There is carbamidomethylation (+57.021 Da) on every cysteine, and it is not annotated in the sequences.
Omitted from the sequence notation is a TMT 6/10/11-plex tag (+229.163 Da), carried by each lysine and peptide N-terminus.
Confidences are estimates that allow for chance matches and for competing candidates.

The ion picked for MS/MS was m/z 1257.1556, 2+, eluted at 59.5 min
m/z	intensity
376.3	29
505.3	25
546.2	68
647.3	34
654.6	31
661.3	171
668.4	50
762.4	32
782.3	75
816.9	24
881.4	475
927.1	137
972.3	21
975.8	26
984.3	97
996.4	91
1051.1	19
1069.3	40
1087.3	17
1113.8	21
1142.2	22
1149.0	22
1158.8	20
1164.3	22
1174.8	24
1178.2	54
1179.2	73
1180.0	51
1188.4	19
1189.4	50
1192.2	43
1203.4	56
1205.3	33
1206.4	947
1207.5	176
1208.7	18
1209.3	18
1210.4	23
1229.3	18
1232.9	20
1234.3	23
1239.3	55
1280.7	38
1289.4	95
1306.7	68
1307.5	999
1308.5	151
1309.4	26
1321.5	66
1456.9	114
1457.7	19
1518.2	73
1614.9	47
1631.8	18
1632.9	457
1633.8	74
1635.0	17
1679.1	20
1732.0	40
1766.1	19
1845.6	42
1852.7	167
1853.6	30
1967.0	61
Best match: GGSDDSSKDPIDVNYEK
Reliability: 0.99
Modified residues: only the fixed ones; Molecular formula: C99[13C]12H176N23[15N]3O39; Calculated mass: 2512.2902 Da; Precursor error: +2.6 ppm; Cleavages seen: 10 of 16; Source protein: Poly [ADP-ribose] polymerase 1 (PARP1, P09874); Residues: 780-796; Observed mass: 2512.297 Da; Residues whose order the peaks leave open: G1-D4, S6-K8, P10-I11
Fragment matches:
376.3	29	y_1
505.3	25	y_2
546.2	68	b_4
647.3	34	n/a
654.6	31	n/a
661.3	171	b_5
668.4	50	y_3
762.4	32	n/a
782.3	75	y_4
816.9	24	n/a
881.4	475	y_5
927.1	137	y_12(2+)
972.3	21	n/a
975.8	26	n/a
984.3	97	y_13(2+)
996.4	91	y_6
1051.1	19	n/a
1069.3	40	n/a
1087.3	17	n/a
1113.8	21	n/a
1142.2	22	n/a
1149.0	22	n/a
1158.8	20	n/a
1164.3	22	n/a
1174.8	24	n/a
1178.2	54	n/a
1179.2	73	n/a
1180.0	51	n/a
1188.4	19	n/a
1189.4	50	n/a
1192.2	43	n/a
1203.4	56	n/a
1205.3	33	n/a
1206.4	947	y_8
1207.5	176	y_8 M+1
1208.7	18	n/a
1209.3	18	n/a
1210.4	23	n/a
1229.3	18	n/a
1232.9	20	n/a
1234.3	23	n/a
1239.3	55	n/a
1280.7	38	n/a
1289.4	95	b_9-H2O
1306.7	68	n/a
1307.5	999	b_9
1308.5	151	b_9 M+1
1309.4	26	n/a
1321.5	66	y_9
1456.9	114	n/a
1457.7	19	n/a
1518.2	73	n/a
1614.9	47	n/a
1631.8	18	n/a
1632.9	457	b_12
1633.8	74	b_12 M+1
1635.0	17	n/a
1679.1	20	n/a
1732.0	40	n/a
1766.1	19	n/a
1845.6	42	b_14
1852.7	167	y_12
1853.6	30	y_12 M+1
1967.0	61	n/a

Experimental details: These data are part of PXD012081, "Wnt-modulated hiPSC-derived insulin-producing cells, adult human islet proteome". Organism of origin: Homo sapiens. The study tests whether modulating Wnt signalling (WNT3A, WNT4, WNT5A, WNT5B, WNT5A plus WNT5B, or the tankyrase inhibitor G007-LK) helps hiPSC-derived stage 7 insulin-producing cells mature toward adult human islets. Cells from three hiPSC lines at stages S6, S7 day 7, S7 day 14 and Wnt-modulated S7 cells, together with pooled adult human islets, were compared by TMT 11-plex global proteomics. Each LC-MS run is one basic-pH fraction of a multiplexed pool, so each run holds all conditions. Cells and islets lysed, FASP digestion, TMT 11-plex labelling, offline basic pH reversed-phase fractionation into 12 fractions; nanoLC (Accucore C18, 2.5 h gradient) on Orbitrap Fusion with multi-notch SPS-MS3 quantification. Conditions of this sample: run type: fraction series; material: hiPSC-derived pancreatic endocrine cells and adult pancreatic islets (mixed in TMT pool); extract: basic pH reversed-phase peptide fraction. Proteolysis was carried out with trypsin. The fragmentation method was CID, and the measurements were made on Orbitrap Fusion. MS2 resolution: low (0.5 m/z tolerance).